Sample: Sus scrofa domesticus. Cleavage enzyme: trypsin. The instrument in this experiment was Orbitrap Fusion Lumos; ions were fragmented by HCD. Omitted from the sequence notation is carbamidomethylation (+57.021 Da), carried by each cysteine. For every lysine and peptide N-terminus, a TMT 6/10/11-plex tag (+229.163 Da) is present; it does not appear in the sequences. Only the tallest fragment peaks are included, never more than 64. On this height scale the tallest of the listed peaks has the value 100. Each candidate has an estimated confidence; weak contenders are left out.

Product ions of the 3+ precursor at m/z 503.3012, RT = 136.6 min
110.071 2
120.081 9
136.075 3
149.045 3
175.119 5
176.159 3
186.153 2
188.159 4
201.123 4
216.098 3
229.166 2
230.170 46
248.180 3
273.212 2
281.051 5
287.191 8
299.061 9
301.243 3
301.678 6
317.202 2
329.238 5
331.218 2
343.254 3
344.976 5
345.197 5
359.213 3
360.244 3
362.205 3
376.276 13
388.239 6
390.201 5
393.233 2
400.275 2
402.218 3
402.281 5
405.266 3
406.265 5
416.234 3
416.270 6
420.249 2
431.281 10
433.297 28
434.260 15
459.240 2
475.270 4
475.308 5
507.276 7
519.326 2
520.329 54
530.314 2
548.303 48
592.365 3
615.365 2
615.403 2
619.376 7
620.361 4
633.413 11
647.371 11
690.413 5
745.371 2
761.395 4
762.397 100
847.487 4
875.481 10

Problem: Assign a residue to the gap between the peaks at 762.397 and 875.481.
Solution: The gap comes to 113.084. The residue that fits is leucine or isoleucine (L/I), residue mass 113.084.

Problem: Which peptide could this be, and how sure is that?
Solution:
* GFNVDLLSGK | confident, 99%

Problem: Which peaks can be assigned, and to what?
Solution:
762.397,b5
520.329,y3
548.303,b3
230.170,whole tag
433.297,y2
434.260,b2
376.276,y1
647.371,b4
633.413,y4
875.481,b6
120.081,immonium F
287.191,b1
619.376,a4
416.270,y2-NH3
406.265,a2
847.487,a6
201.123,internal-LS
615.403,y4-H2O
745.371,b5-NH3

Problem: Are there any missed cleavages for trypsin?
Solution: No.

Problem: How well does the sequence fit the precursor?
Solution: The mass error is +0.4 ppm, as the calculated m/z is 503.3010.

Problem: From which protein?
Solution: Galectin (LGALS8, A0A8D1WP54), residues 267 to 276 (shared; other genes: 8).

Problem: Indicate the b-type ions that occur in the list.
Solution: b1, b2, b3, b4, b5 and b6.